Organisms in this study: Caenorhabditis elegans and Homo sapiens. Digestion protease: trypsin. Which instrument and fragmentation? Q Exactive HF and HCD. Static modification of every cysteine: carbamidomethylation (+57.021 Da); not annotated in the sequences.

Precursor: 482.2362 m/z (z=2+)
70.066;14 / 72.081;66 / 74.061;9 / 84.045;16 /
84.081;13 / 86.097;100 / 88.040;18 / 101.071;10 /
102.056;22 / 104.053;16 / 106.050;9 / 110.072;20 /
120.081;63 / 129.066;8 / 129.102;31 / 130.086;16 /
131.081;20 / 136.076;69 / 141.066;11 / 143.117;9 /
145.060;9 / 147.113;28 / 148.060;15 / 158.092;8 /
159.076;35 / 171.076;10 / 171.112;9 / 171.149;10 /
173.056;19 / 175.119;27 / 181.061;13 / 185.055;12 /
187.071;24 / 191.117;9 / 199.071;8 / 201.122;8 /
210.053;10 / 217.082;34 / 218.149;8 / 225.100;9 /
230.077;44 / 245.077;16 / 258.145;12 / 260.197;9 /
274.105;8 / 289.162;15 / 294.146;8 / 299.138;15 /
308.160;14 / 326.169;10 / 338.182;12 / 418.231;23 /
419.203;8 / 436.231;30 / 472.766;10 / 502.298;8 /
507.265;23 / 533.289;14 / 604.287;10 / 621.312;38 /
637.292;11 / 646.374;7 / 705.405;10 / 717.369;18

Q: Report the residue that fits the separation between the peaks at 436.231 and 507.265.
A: The difference is 71.034, which corresponds to alanine (A), residue mass 71.037.

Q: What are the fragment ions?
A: 175.119 y1+ +R; 289.162 y3+ +GG; 436.231 y4+ +F; 507.265 y5+ +A; 621.312 y6+ +N; 173.056 b2+ +DG; 230.077 b3+ +G; 158.092 y1-NH3+; 419.203 y4-NH3+; 604.287 y6-NH3+; 717.369 y7-NH3+; 88.040 a1+; 145.060 a2+; 86.097 imm(L/I); 120.081 imm(F)

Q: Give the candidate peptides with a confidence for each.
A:
- DGGLNAFGGR 99%

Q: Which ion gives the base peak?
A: The annotation at m/z 86.097 is imm(L/I), which stands for the immonium ion of leucine or isoleucine.